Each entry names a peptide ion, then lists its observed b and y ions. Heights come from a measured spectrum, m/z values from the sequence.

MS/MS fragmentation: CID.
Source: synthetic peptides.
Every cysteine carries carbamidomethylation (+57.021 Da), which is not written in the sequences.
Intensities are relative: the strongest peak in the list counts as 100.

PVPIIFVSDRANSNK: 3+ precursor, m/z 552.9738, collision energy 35
197.128 4 b2
261.156 1 y2
267.138 1 y5++
294.181 1 b3
345.188 1 y6++
348.188 1 y3
407.265 1 b4
446.218 1 y8++
462.231 1 y4
495.752 1 y9++
520.349 1 b5
533.268 1 y5
569.286 1 y10++
598.345 1 b11++
625.828 2 y11++
655.367 1 b12++
667.418 1 b6
682.370 1 y12++
689.369 1 y6
698.883 1 b13++
730.896 100 y13++
766.486 1 b7
780.431 1 y14++
804.396 1 y7
853.518 1 b8
891.428 1 y8
968.545 1 b9
990.496 1 y9
1124.646 1 b10
1137.565 1 y10
1250.649 1 y11

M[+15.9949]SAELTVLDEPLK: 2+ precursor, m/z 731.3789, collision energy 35
235.075 11 b2
260.197 2 y2
306.112 11 b3
357.250 20 y3
407.239 2 y7++
435.154 19 b4
486.292 32 y4
514.305 1 y9++
548.238 21 b5
578.827 1 y10++
601.319 46 y5
614.345 2 y11++
649.286 16 b6
657.861 1 y12++
714.403 84 y6
748.355 12 b7
813.472 49 y7
861.439 16 b8
914.519 100 y8
976.466 23 b9
1027.603 64 y9
1105.508 15 b10
1156.646 52 y10
1202.561 1 b11
1227.683 24 y11
1314.715 4 y12
1315.645 8 b12

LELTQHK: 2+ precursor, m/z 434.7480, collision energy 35
147.113 19 y1
243.134 26 b2
257.143 4 y4++
284.172 14 y2
313.685 6 y5++
356.218 38 b3
378.206 37 y6++
412.230 76 y3
457.266 1 b4
513.278 27 y4
585.324 100 b5
626.362 15 y5
722.383 23 b6
755.405 8 y6

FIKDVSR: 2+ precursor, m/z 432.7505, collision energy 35
175.119 2 y1
238.627 1 y4++
261.160 10 b2
262.151 4 y2
302.674 37 y5++
345.695 1 b6++
359.216 11 y6++
361.219 19 y3
389.255 1 b3
476.246 44 y4
504.282 9 b4
603.350 2 b5
604.341 100 y5
690.382 1 b6
717.425 3 y6

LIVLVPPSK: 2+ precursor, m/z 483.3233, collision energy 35
147.113 1 y1
227.175 39 b2
234.145 1 y2
320.705 1 y6++
326.244 19 b3
331.198 1 y3
370.239 19 y7++
426.781 3 y8++
428.250 75 y4
439.328 23 b4
527.319 28 y5
538.396 59 b5
635.449 1 b6
640.403 33 y6
732.502 1 b7
739.471 100 y7
819.534 1 b8
852.555 1 y8

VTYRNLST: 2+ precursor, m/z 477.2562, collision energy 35
201.123 23 b2
207.098 26 y2
320.182 1 y3
364.187 2 b3
374.211 15 b6++
377.198 3 y6++
417.727 100 b7++
427.722 7 y7++
434.225 6 y4
520.288 7 b4
590.326 7 y5
634.331 9 b5
747.415 89 b6
753.389 80 y6
834.447 81 b7
854.437 6 y7

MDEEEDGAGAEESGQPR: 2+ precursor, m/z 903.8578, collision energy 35
272.172 18 y2
400.230 4 y3
457.252 36 y4
501.236 12 y10++
544.284 28 y5
587.260 3 y12++
634.202 25 b5
651.781 9 y13++
673.326 29 y6
749.229 25 b6
780.824 12 y15++
802.369 74 y7
806.251 9 b7
838.338 10 y16++
873.406 22 y8
877.288 30 b8
930.428 100 y9
1001.465 29 y10
1058.486 62 y11
1134.389 17 b11
1173.513 35 y12
1302.556 24 y13
1350.464 9 b13

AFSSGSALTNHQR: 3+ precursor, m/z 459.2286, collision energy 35
152.092 1 y2++
175.119 2 y1
219.113 15 b2
303.178 1 y2
306.145 2 b3
328.167 1 y5++
384.709 1 y6++
393.177 2 b4
420.228 1 y7++
440.236 4 y3
450.198 21 b5
463.744 1 y8++
492.254 11 y9++
535.771 8 y10++
537.230 2 b6
537.254 2 b11++
554.279 4 y4
579.286 100 y11++
601.283 1 b12++
608.267 1 b7
652.821 3 y12++
655.327 1 y5
721.352 1 b8
822.399 1 b9
926.480 1 y8

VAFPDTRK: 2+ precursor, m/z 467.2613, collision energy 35
147.113 1 y1
171.113 7 b2
260.148 1 y4++
303.214 1 y2
308.674 12 y5++
318.181 11 b3
382.208 100 y6++
394.208 1 b7++
404.262 14 y3
415.234 1 b4
417.727 15 y7++
519.289 4 y4
530.261 3 b5
616.341 85 y5
631.309 1 b6
763.410 13 y6
787.410 2 b7
834.447 2 y7

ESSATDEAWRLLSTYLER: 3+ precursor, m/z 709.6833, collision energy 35
209.126 1 y3++
217.082 1 b2
290.658 1 y4++
304.114 6 b3
304.162 6 y2
341.182 1 y5++
375.151 1 b4
384.698 2 y6++
417.246 17 y3
441.240 3 y7++
476.199 1 b5
497.782 2 y8++
567.247 4 b10++
575.833 9 y9++
580.309 23 y4
591.226 2 b6
623.789 9 b11++
668.872 14 y10++
680.331 11 b12++
681.357 34 y5
704.391 4 y11++
720.268 1 b7
723.847 3 b13++
768.389 100 y6
774.370 4 b14++
791.305 1 b8
826.426 22 y13++
876.949 29 y14++
881.473 11 y7
912.444 8 b16++
912.468 8 y15++
955.984 23 y16++
976.965 1 b17++
977.385 2 b9
994.557 4 y8
999.500 3 y17++
1133.486 1 b10
1150.658 1 y9
1246.570 1 b11
1359.654 1 b12

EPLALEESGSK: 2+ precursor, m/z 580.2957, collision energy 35
227.103 1 b2
234.145 1 y2
254.124 1 y5++
291.166 3 y3
340.187 1 b3
375.187 1 y7++
378.198 9 y4
410.706 1 y8++
411.224 1 b4
467.248 21 y9++
507.241 35 y5
515.774 1 y10++
524.308 1 b5
636.284 100 y6
653.350 1 b6
749.368 60 y7
782.393 1 b7
820.405 20 y8
869.425 1 b8
926.447 1 b9
933.489 3 y9
1013.479 1 b10
1030.542 1 y10